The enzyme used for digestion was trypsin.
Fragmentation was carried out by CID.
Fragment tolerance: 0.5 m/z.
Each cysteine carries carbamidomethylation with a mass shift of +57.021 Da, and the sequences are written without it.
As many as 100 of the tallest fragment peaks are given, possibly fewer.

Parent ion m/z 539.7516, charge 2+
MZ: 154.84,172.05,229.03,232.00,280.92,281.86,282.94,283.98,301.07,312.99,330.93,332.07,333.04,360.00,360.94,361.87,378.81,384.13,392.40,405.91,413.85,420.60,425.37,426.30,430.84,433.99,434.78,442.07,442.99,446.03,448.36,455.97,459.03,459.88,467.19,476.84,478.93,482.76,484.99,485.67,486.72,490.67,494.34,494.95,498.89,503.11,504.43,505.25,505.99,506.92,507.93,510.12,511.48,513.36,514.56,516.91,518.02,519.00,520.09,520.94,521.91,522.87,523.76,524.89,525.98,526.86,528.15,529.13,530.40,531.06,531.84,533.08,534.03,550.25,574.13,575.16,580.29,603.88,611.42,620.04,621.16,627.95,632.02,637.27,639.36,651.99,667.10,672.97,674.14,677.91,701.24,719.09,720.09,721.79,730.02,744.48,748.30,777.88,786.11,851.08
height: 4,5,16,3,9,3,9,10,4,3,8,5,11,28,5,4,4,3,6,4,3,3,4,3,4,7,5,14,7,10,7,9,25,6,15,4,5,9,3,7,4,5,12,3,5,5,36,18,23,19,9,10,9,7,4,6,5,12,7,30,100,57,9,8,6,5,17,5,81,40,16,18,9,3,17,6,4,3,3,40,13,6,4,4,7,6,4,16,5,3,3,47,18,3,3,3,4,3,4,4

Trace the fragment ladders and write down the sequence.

Precursor neutral mass is 1077.489 Da (m/z 539.7516, charge state 2+).

y series read C-terminus first; origin at water plus a proton (19.018):
y2 232.00: +212.98 = a gap that could be G + R, or N + V
y3 333.04: +101.04 = T
y4 433.99: +100.95 = T
y? 620.04: +186.05 = a gap that could be W, or A + D, or E + G, or S + V
y? 719.09: +99.05 = V
Final y -> MH+: 359.41 = a gap that this step does not resolve

The b series is read from the N-terminus and starts from a proton (1.007):
b2 172.05: +171.04 = a gap that could be G + N
b3 229.03: +56.98 = G
b4 360.00: +130.97 = M
b5 459.03: +99.03 = V
b6 574.13: +115.10 = D

Joining the ladders at b 574.13 and y 433.99: 71.38 = A

The steps fix [171.04 Da]GMVDATT[212.98 Da], where a mass stands for residues that they leave open.

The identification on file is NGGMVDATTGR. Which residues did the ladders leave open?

171.04 = NG (calculated 171.064)
212.98 = GR (calculated 213.123)
Peptide mass: 1077.487 Da (calculated).

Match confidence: 0.99
Matched peaks:
ion	m/z
y2	232.00
y3	333.04
y4	433.99
y6	620.04
y7	719.09
y10(2+)	482.76
b2	172.05
b3	229.03
b4	360.00
b5	459.03
b6	574.13
y7-H2O	701.24
b2-NH3	154.84
b5-NH3	442.07
prec-H2O(2+)	530.40
b4 M+1	360.94
b5 M+1	459.88
b6 M+1	575.16
y6 M+1	621.16
y7 M+1	720.09